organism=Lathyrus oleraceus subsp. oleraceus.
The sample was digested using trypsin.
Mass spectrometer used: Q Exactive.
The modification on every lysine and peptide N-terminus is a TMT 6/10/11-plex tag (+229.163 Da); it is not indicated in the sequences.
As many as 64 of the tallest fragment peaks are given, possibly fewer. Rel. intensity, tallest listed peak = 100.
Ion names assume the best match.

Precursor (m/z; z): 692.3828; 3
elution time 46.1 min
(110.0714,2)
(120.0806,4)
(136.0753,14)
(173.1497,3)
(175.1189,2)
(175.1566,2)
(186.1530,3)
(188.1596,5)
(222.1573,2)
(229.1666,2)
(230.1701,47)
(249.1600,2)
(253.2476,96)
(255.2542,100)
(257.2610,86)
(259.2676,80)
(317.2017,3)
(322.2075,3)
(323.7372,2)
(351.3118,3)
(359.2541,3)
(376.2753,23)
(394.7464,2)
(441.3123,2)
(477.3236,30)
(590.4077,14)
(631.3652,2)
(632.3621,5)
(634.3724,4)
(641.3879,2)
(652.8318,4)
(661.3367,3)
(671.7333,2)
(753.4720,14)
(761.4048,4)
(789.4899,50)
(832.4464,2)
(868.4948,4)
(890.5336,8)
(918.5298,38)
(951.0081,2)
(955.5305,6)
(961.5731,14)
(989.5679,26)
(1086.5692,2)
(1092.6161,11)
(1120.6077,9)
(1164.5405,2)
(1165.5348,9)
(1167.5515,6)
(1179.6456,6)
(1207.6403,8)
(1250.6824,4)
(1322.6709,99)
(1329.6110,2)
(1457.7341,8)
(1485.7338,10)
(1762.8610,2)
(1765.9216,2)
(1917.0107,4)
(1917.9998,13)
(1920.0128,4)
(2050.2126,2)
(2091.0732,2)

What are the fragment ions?
376.2753 y1+ +K, 477.3236 y2+ +T, 590.4077 y3+ +I, 753.4720 y4+ +Y, 868.4948 y5+ +D, 955.5305 y6+ +S, 1086.5692 y7+ +M, 317.2017 b1+ +S, 789.4899 b3+ +KD, 918.5298 b4+ +E, 989.5679 b5+ +A, 1120.6077 b6+ +M, 1207.6403 b7+ +S, 1322.6709 b8+ +D, 1485.7338 b9+ +Y, 652.8318 b8-H2O++, 890.5336 a4+, 961.5731 a5+, 1092.6161 a6+, 1179.6456 a7+, 1457.7341 a9+, 136.0753 imm Y, 230.1701 whole tag

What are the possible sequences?
SKDEAMSDYITK
How sure: very strong

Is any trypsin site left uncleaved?
1: after K2.

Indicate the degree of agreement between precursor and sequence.
With a calculated m/z of 692.3814, the error comes to +2.0 ppm.

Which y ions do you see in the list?
y1, y2, y3, y4, y5, y6 and y7.